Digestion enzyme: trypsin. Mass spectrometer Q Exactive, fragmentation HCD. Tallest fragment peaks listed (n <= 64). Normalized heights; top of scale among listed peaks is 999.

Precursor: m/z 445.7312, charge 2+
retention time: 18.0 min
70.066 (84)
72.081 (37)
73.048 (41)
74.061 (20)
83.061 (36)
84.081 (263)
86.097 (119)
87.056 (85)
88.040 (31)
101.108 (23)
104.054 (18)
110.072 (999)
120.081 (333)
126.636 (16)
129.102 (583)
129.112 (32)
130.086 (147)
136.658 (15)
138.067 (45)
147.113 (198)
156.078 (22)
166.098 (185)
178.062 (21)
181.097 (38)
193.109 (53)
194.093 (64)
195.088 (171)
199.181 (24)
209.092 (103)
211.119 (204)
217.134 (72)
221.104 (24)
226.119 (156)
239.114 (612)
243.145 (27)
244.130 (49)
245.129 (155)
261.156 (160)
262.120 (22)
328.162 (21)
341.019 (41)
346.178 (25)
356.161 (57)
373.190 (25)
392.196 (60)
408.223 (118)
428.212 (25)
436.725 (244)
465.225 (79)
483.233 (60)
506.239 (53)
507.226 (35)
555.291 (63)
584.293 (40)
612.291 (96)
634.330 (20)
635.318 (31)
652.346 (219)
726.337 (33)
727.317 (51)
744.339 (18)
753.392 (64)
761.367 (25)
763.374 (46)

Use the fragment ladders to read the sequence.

In neutral form, the 2+ precursor at m/z 445.7312 has a mass of 889.448 Da.

We read the y series from the C-terminus, starting from water plus a proton (19.018):
y1 147.113: +128.095 = K
y2 261.156: +114.043 = N
y3 408.223: +147.067 = F
y4 555.291: +147.068 = F
y5 652.346: +97.055 = P
y6 753.392: +101.046 = T
MH+ exceeds the last y ion by 137.06, corresponding to H

Start at 1.007 (a proton) and follow the b series from the N-terminus:
b2 239.114: +238.107 = a gap that could be H + T
b4 483.233: +244.119 = a gap that could be F + P, or L/I + M
b6 744.339: +261.106 = a gap that could be F + N
From the last b ion to the whole peptide (MH+ - H2O): 128.11 = K

matched_peptide = HTPFFNK; calculated_mass = 889.445 Da.

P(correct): 99%
Identified fragments: 70.066: imm P | 74.061: imm T | 84.081: imm K-NH3 | 87.056: imm N | 101.108: imm K | 110.072: imm H | 120.081: imm F | 129.102: y1-H2O | 130.086: y1-NH3 | 147.113: y1 | 211.119: a2 | 217.134: int(PF-CO) | 221.104: b2-H2O | 239.114: b2 | 243.145: y2-H2O | 244.130: y2-NH3 | 245.129: int(PF) | 261.156: y2 | 262.120: int(FN) | 328.162: int(TPF-H2O) | 346.178: int(TPF) | 392.196: int(PFF) | 408.223: y3 | 436.725: precursor-H2O++ | 465.225: b4-H2O | 483.233: b4 | 506.239: int(PFFN) | 555.291: y4 | 612.291: b5-H2O | 635.318: y5-NH3 | 652.346: y5 | 726.337: b6-H2O | 727.317: b6-NH3 | 744.339: b6 | 753.392: y6